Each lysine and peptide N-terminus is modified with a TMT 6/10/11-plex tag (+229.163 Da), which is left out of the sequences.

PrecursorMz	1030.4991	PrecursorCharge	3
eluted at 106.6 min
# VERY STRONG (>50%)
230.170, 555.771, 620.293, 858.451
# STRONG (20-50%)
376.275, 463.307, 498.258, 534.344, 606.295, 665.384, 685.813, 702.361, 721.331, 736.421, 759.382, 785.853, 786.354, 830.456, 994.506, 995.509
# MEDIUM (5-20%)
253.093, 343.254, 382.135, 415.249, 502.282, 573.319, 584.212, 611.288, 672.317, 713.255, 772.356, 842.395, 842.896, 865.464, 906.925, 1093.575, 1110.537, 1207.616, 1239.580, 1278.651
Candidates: {"GQSAEGVHDEMAEIQANVEEAMASK": "99%"}
Modified residues: only the fixed ones; Molecular formula: C122[13C]8H211N33[15N]2O47S2; Calculated monoisotopic mass: 3088.4847 Da; Precursor error: -3.0 ppm; Bonds covered: 23 of 24; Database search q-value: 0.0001; Stretches of unproven order: G1-Q2
Labelled peaks:
cleaved tag	230.170
int HD	253.093
y(1)	376.275
int HDE	382.135
b(2)	415.249
y(2)	463.307
b(8)^2+	498.258
b(3)	502.282
y(3)	534.344
b(9)^2+	555.771
b(4)	573.319
b(10)-H2O^2+	611.288
b(10)^2+	620.293
y(4)	665.384
b(11)^2+	685.813
b(5)	702.361
b(12)^2+	721.331
y(5)	736.421
b(6)	759.382
b(13)^2+	785.853
b(13)^2+ iso1	786.354
a(7)	830.456
b(14)^2+	842.395
b(14)^2+ iso1	842.896
b(7)	858.451
y(6)	865.464
y(7)	994.506
b(8)	995.509
y(8)	1093.575
b(9)	1110.537
y(9)	1207.616
b(10)	1239.580
y(10)	1278.651

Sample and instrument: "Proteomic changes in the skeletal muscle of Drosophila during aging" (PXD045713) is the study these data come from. Sampled organism(s): Drosophila melanogaster. Recorded for this sample: run type: fraction series; strain: w1118; material: thorax (skeletal muscle), male; mixed conditions: age 1 week and 8 weeks; fraction: 6. Enzyme: trypsin. How were the spectra acquired? On Orbitrap Fusion, using HCD.